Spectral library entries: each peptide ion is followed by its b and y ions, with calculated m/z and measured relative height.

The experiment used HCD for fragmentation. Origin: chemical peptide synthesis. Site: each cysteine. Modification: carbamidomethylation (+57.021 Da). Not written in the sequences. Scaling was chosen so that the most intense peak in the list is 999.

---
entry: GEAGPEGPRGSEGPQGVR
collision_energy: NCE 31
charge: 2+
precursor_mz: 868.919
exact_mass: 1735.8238
mz_array: [175.119, 187.071, 331.209, 556.320, 570.299, 598.810, 613.342, 732.329, 740.369, 775.887, 781.863, 829.416, 840.408, 851.401, 886.438, 1124.497, 1181.518, 1406.630, 1562.719]
intensity_array: [240, 20, 20, 20, 30, 979, 370, 40, 90, 999, 30, 30, 20, 240, 110, 320, 70, 30, 80]
assignment: ["y1+", "b2+", "y3+", "y5+", "y11++", "y12++", "y6+", "b16++", "y15++", "y16++", "b17++", "y8+", "y17++", "b9+", "y9+", "b12+", "b13+", "b15+", "b17+"]

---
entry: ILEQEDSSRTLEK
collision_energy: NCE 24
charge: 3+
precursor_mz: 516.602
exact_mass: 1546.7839
mz_array: [147.113, 227.175, 356.218, 410.730, 468.243, 532.765, 596.794, 661.315, 717.857]
intensity_array: [20, 160, 20, 30, 10, 40, 120, 999, 440]
assignment: ["y1+", "b2+", "b3+", "y7++", "y8++", "y9++", "y10++", "y11++", "y12++"]

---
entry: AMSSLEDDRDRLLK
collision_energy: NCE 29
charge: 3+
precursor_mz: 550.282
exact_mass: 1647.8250
mz_array: [203.085, 400.759, 458.272, 529.382, 580.307, 636.849, 680.365, 723.881, 789.401]
intensity_array: [60, 20, 40, 10, 30, 40, 110, 999, 80]
assignment: ["b2+", "y6++", "y7++", "y4+", "y9++", "y10++", "y11++", "y12++", "y13++"]

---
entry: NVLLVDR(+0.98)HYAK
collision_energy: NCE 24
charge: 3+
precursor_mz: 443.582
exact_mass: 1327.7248
mz_array: [147.113, 214.119, 218.150, 259.640, 327.203, 338.182, 381.213, 395.696, 440.287, 445.230, 501.772, 518.272, 558.314, 607.848, 675.357, 790.384, 889.453, 1002.537]
intensity_array: [70, 380, 50, 40, 80, 60, 70, 70, 10, 330, 539, 340, 999, 60, 50, 160, 240, 10]
assignment: ["y1+", "b2+", "y2+", "y4++", "b3+", "y5++", "y3+", "y6++", "b4+", "y7++", "y8++", "y4+", "y9++", "y10++", "y5+", "y6+", "y7+", "y8+"]

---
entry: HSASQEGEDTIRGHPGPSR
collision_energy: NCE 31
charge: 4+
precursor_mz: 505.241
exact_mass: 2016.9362
mz_array: [175.119, 180.106, 225.098, 256.117, 257.143, 296.135, 320.638, 359.204, 359.869, 383.167, 398.211, 416.225, 432.233, 441.225, 460.232, 488.775, 502.562, 503.246, 511.226, 513.278, 539.299, 553.921, 574.943, 596.813, 598.622, 627.633, 640.269, 656.300, 661.334, 684.811, 689.845, 697.290, 707.358, 753.340, 754.366, 818.395, 826.333, 861.911, 941.360, 1368.614]
intensity_array: [40, 20, 230, 20, 999, 60, 50, 250, 40, 110, 50, 320, 20, 30, 90, 60, 30, 30, 210, 350, 230, 30, 40, 360, 30, 30, 80, 20, 200, 70, 649, 70, 20, 300, 340, 40, 20, 90, 30, 20]
assignment: ["y1+", "y3++", "b2+", "b5++", "y5++", "b3+", "b6++", "y3+", "y10+++", "b4+", "y11+++", "y4+", "y8++", "y12+++", "y13+++", "y9++", "b14+++", "y14+++", "b5+", "y5+", "y10++", "b16+++", "y16+++", "y11++", "y17+++", "y18+++", "b6+", "b12++", "y12++", "b13++", "y13++", "b7+", "y7+", "b14++", "y14++", "y15++", "b8+", "y16++", "b9+", "b13+"]

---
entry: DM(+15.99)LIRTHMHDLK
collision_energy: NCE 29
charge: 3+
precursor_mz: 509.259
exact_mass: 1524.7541
mz_array: [147.113, 260.197, 263.070, 322.165, 375.224, 376.154, 442.226, 507.747, 512.283, 519.269, 575.811, 576.276, 632.353, 633.790, 643.323, 645.339, 690.332, 746.387, 780.382, 883.445, 1014.486]
intensity_array: [200, 589, 140, 10, 30, 50, 40, 10, 60, 80, 200, 140, 490, 999, 70, 30, 110, 30, 10, 50, 70]
assignment: ["y1+", "y2+", "b2+", "y5++", "y3+", "b3+", "b7++", "b8++", "y4+", "y8++", "y9++", "b9++", "y10++", "b10++", "y5+", "b5+", "b11++", "b6+", "y6+", "b7+", "b8+"]